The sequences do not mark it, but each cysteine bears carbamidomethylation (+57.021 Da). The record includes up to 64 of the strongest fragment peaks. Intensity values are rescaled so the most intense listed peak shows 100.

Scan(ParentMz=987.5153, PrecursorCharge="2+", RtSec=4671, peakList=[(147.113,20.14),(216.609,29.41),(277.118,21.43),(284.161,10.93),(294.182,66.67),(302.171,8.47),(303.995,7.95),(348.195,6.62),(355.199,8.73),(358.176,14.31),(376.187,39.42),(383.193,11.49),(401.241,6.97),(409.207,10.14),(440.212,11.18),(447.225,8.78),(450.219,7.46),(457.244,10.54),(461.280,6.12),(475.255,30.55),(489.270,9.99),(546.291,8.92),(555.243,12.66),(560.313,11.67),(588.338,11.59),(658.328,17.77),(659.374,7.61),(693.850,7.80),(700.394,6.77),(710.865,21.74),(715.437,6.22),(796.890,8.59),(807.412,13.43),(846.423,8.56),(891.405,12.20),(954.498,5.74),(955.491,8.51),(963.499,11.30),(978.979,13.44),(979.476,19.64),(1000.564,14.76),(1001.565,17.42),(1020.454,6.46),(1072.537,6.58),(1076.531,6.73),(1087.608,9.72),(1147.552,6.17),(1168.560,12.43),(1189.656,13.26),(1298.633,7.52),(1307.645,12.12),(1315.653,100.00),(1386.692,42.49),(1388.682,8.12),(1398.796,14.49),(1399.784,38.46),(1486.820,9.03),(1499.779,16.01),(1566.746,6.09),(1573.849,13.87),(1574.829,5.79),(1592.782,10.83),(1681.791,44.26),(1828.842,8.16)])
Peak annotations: 147.113 y1 +K | 450.219 y4 +SES | 1076.531 y10 | 1147.552 y11 +A | 1315.653 y13 +PA | 658.328 y13++ | 1386.692 y14 +A | 693.850 y14++ | 1499.779 y15 +I | 277.118 b2 +EF | 376.187 b3 +V | 475.255 b4 +V | 588.338 b5 +I | 659.374 b6 +A | 1298.633 y13-NH3 | 358.176 b3-H2O | 457.244 b4-H2O | 348.195 a3
Matches:
#1 EFVVIAPAANNDAVLSESK, probability 99%
PTMs: none | Chemical formula: C87H140N22O30 | Matched intensity: 38% | Cleavages seen: 9 of 18 | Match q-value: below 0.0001 | From protein: Rab3 GTPase-activating protein catalytic subunit (RAB3GAP1, A0A3Q1MFP2) | Taxon: Bos taurus | Precursor neutral mass: 1973.016 Da | Residues whose order the peaks leave open: E1-F2, P7-A8, N10-L15, S16-S18

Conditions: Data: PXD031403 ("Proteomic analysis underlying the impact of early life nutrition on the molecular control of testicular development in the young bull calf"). The sample analysed here came from Bos taurus. Proteins were subjected to digestion with trypsin. Recorded with HCD fragmentation (instrument: Q Exactive).